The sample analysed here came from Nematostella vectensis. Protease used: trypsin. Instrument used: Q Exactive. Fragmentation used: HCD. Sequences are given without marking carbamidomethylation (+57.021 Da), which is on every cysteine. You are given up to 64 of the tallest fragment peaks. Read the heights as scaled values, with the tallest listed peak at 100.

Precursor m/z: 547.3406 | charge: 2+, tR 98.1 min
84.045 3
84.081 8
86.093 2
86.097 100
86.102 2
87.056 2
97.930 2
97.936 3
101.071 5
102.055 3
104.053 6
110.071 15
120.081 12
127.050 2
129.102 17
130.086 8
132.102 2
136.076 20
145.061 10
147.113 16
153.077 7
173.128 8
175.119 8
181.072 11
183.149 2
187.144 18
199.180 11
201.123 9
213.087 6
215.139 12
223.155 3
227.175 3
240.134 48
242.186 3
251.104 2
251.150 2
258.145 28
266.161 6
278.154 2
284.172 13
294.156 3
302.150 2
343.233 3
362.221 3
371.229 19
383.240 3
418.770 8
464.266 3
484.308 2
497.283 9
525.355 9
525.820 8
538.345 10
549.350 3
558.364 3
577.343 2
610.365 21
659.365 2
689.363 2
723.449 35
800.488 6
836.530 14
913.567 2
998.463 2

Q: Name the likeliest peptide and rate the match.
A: [Carbamyl]-TLILLNVHK
Reliability: good
Runners-up: nothing close

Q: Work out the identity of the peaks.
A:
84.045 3 unknown
84.081 8 imm. K-NH3
86.093 2 unknown
86.097 100 imm. L/I
86.102 2 unknown
87.056 2 imm. N
97.930 2 unknown
97.936 3 unknown
101.071 5 unknown
102.055 3 unknown
104.053 6 unknown
110.071 15 imm. H
120.081 12 unknown
127.050 2 unknown
129.102 17 y1-H2O
130.086 8 y1-NH3
132.102 2 unknown
136.076 20 unknown
145.061 10 b1
147.113 16 y1
153.077 7 unknown
173.128 8 unknown
175.119 8 unknown
181.072 11 unknown
183.149 2 unknown
187.144 18 unknown
199.180 11 internal LI-CO
201.123 9 unknown
213.087 6 unknown
215.139 12 unknown
223.155 3 unknown
227.175 3 internal LI
240.134 48 b2-H2O
242.186 3 unknown
251.104 2 unknown
251.150 2 unknown
258.145 28 b2
266.161 6 y2-H2O
278.154 2 unknown
284.172 13 y2
294.156 3 unknown
302.150 2 unknown
343.233 3 a3
362.221 3 unknown
371.229 19 b3
383.240 3 y3
418.770 8 y7^2
464.266 3 unknown
484.308 2 b4
497.283 9 y4
525.355 9 unknown
525.820 8 unknown
538.345 10 unknown
549.350 3 unknown
558.364 3 unknown
577.343 2 unknown
610.365 21 y5
659.365 2 unknown
689.363 2 unknown
723.449 35 y6
800.488 6 unknown
836.530 14 y7
913.567 2 unknown
998.463 2 unknown

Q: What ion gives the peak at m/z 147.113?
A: The peak at m/z 147.113 is assigned to y1, which represents the last residue (K), charge 1+.

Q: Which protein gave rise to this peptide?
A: DOMON domain-containing protein (NEMVEDRAFT_v1g93717, A7RU62), residues 144 to 152.

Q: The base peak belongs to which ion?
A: That's imm. L/I at m/z 86.097, in other words the immonium ion of leucine or isoleucine.

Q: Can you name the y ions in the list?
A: y1, y2, y3, y4, y5, y6 and y7.